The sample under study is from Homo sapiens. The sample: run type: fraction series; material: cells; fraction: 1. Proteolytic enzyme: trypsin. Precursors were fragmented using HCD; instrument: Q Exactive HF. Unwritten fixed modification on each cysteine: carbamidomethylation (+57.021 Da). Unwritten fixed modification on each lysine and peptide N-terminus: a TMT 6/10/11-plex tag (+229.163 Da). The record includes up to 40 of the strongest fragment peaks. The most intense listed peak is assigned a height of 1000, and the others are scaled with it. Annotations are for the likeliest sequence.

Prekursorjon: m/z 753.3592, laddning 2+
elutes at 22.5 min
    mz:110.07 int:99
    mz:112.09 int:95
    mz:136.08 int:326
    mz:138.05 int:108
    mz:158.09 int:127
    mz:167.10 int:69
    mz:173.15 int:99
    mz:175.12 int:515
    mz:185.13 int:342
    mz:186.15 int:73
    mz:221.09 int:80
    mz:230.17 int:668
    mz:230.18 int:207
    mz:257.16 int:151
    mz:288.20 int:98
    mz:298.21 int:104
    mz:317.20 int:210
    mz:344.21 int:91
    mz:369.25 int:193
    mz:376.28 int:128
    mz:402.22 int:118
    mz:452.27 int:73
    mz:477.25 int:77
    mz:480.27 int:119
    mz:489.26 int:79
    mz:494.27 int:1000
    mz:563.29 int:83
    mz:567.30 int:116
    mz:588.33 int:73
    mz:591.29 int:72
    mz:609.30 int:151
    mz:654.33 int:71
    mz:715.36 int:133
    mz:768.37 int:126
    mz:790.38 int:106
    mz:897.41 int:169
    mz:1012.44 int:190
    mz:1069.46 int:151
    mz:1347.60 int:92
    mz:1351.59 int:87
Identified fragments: {"112.09": "R-NH3 immonium", "136.08": "Y immonium", "158.09": "y(1)-NH3", "175.12": "y(1)", "221.09": "internal GY", "230.17": "cleaved tag", "257.16": "y(2)-NH3", "317.20": "b(1)", "452.27": "a(2)", "477.25": "y(4)-NH3", "480.27": "b(2)", "494.27": "y(4)", "567.30": "b(3)", "591.29": "y(5)-H2O", "609.30": "y(5)", "654.33": "b(4)", "768.37": "b(6)", "897.41": "b(7)", "1012.44": "b(8)", "1069.46": "b(9)"}
Leading candidate: SYSSGGEDGYVR, 0.99
Mods: only the fixed ones
Monoisotopic mass: 1504.6997 Da
Mass error: +2.8 ppm
Matched intensity: 65%
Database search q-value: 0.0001
From protein: Eukaryotic translation initiation factor 3 subunit I (EIF3I, Q13347)
Residues: 299-310
Taxon: Homo sapiens
Measured neutral mass: 1504.704 Da